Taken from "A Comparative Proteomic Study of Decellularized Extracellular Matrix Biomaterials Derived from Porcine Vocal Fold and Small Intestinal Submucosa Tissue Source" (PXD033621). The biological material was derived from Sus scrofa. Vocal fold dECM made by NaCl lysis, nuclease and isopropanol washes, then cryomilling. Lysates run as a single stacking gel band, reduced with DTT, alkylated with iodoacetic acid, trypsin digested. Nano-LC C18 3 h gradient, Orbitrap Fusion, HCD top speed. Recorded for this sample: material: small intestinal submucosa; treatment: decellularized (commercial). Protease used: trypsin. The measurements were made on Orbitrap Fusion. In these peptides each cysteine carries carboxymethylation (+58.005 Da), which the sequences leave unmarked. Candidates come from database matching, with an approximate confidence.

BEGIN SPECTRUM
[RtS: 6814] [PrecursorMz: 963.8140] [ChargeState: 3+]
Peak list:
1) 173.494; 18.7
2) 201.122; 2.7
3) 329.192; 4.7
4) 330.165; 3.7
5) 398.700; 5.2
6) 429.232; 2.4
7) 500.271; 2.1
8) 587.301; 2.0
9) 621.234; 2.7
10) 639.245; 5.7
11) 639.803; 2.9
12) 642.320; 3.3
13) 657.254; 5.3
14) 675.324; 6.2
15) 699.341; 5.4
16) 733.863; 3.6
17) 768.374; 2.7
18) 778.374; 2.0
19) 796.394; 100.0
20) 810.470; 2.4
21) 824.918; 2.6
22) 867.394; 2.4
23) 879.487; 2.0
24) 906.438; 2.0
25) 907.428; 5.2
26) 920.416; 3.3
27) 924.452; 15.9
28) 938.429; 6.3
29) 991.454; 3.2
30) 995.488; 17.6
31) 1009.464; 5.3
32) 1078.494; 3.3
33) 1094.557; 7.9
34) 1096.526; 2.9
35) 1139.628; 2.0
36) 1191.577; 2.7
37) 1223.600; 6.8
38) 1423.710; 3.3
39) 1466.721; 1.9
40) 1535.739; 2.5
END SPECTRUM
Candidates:
1. ATFSSM[+31.9898]PLAASISAVSLEVAQPGPSEGPR	35%
2. none of these	65%
Measured neutral mass: 2888.420 Da
Peak identities:
- y8, 796.39
- y10, 995.49
- y9, 924.45
- y11, 1094.56
- y12, 1223.60
- b9, 938.43
- b6-H2O, 639.25
- y7, 699.34
- b10, 1009.46
- b6, 657.25
- y9-NH3, 907.43
- y8++, 398.70
- y3, 329.19
- int SLE, 330.17
- y14, 1423.71
- y6, 642.32
- b11-H2O, 1078.49
- b9-H2O, 920.42
- b10-H2O, 991.45
- int SI, 201.12
- b12-H2O, 1191.58
- b16-H2O, 1535.74
- int VSLE, 429.23
- b8, 867.39
- y9-H2O, 906.44
- b15, 1466.72